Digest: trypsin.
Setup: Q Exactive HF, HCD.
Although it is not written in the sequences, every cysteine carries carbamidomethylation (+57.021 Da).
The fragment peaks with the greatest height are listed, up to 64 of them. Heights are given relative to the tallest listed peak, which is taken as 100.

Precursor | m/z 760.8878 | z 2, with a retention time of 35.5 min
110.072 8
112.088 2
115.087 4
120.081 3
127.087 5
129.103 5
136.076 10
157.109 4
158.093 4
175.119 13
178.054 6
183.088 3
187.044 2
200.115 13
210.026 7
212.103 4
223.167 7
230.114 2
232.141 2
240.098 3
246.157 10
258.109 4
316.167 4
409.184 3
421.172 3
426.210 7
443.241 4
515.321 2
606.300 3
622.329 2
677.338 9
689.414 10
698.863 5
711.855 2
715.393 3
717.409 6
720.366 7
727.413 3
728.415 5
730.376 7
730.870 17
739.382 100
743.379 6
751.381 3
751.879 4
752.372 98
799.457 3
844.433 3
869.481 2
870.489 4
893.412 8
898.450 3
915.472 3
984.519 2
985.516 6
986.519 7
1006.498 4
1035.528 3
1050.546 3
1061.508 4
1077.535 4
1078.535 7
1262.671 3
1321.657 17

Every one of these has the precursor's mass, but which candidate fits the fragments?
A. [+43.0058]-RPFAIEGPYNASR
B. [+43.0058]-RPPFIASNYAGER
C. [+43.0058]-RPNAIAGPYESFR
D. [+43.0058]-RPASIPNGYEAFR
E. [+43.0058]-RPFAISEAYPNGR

E
Compare the matched b and y ions: 6 for A, 3 for B, 3 for C, 3 for D and 14 for E.

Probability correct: 0.85
Marked peaks: 752.37 = parent-NH3^2; 1321.66 = y12; 175.12 = y1; 200.12 = b1; 136.08 = imm(Y); 677.34 = y6; 893.41 = y8; 426.21 = y4-NH3; 1078.54 = b9; 1006.50 = y9; 1077.54 = y10; 751.88 = parent-H2O^2; 212.10 = PN internal; 316.17 = PFA internal; 1061.51 = b9-NH3; 443.24 = y4; 158.09 = y1-NH3; 157.11 = y1-H2O; 715.39 = b6; 844.43 = b7; 606.30 = y5; 898.45 = b8-NH3; 120.08 = imm(F); 915.47 = b8; 1050.55 = a9; 112.09 = imm(R-NH3); 232.14 = y2